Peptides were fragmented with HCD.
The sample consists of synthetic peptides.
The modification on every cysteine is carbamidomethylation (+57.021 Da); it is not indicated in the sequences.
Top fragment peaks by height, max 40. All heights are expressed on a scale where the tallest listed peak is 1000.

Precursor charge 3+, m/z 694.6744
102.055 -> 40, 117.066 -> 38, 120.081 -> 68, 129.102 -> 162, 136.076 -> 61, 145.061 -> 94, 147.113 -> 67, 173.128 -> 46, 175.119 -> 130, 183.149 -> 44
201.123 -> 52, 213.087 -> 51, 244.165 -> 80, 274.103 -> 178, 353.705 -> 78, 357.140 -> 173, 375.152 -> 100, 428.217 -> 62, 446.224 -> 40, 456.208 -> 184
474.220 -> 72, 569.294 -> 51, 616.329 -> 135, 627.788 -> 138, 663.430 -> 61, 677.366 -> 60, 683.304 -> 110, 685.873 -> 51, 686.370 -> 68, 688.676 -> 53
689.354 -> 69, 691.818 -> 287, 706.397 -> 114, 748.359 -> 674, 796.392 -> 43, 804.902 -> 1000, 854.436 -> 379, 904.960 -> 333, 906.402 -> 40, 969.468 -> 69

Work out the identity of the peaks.
m/z 804.902: y12++
m/z 748.359: y11++
m/z 854.436: y13++
m/z 904.960: y14++
m/z 691.818: y10++
m/z 456.208: b5-H2O
m/z 274.103: b3
m/z 357.140: b4-H2O
m/z 627.788: y9++
m/z 175.119: y1
m/z 706.397: y5
m/z 683.304: y10-NH3++
m/z 375.152: b4
m/z 145.061: b2
m/z 353.705: y5++
m/z 474.220: b5
m/z 120.081: Imm-F
m/z 688.676: p-H2O+++
m/z 201.123: internal-TV
m/z 569.294: b6-H2O
m/z 173.128: internal-TV-CO
m/z 796.392: y12-NH3++
m/z 102.055: Imm-E
m/z 446.224: y7-NH3++
m/z 117.066: a2

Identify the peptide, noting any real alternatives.
1. SGETVILQCWSDVRFER (confidence 0.99)